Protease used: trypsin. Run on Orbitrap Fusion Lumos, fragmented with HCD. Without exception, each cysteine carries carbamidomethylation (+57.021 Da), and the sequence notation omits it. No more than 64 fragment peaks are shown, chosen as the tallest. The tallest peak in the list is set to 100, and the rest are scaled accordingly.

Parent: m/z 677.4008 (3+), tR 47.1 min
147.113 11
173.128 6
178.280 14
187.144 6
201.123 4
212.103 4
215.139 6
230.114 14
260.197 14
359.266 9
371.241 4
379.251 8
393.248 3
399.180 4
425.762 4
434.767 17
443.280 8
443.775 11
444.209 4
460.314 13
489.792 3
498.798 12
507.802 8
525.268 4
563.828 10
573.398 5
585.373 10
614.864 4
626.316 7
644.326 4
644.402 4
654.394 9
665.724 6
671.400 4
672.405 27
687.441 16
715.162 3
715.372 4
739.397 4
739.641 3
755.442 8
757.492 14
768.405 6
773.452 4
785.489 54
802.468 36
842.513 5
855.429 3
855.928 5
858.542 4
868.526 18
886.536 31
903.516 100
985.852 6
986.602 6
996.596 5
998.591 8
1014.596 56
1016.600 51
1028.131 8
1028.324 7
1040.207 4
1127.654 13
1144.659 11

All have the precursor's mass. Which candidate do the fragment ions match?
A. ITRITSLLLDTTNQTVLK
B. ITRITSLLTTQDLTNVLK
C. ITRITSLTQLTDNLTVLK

Option C. The b and y ions that match come to 10 for A, 12 for B and 21 for C.

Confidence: 0.99
Labelled peaks:
- y1, 147.113
- int(SL-CO), 173.128
- a2, 187.144
- int(SL), 201.123
- int(TQ-H2O), 212.103
- b2, 215.139
- int(TQ), 230.114
- y2, 260.197
- y3, 359.266
- b3, 371.241
- b7(2+), 393.248
- b8-H2O(2+), 434.767
- b8(2+), 443.775
- int(LTDN), 444.209
- y4, 460.314
- b9-H2O(2+), 498.798
- b9(2+), 507.802
- y10-H2O(2+), 563.828
- y5, 573.398
- b5, 585.373
- b11(2+), 614.864
- b6-H2O, 654.394
- prec-H2O(3+), 671.400
- b6, 672.405
- y6, 687.441
- a7, 757.492
- b7, 785.489
- y7, 802.468
- a8, 858.542
- b8-H2O, 868.526
- b8, 886.536
- y8, 903.516
- a9, 986.602
- y9-H2O, 998.591
- b9, 1014.596
- y9, 1016.600
- y10, 1144.659